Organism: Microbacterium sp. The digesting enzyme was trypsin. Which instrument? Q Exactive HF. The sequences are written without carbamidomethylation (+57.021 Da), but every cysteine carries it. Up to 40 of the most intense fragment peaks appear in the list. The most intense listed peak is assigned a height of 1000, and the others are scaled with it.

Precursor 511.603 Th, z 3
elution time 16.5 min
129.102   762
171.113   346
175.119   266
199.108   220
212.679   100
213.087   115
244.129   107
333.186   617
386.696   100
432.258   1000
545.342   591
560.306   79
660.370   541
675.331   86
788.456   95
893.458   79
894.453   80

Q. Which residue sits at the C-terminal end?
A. Arginine [R].

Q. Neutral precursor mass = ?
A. Mass (neutral) 1531.787 Da, computed as (m/z − 1.00728) × 3.

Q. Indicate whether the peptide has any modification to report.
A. The answer is no.

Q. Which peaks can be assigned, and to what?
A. 171.113 (a(2)) | 175.119 (y(1)) | 199.108 (b(2)) | 213.087 (internal PD) | 244.129 (internal DK) | 333.186 (y(3)) | 432.258 (y(4)) | 545.342 (y(5)) | 660.370 (y(6)) | 788.456 (y(7))

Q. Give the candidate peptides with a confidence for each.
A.
#1 TPDKTSDKDIVSAR [high]

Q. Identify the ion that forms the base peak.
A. m/z 432.258 = y(4); the last 4 residues (VSAR), charge 1+.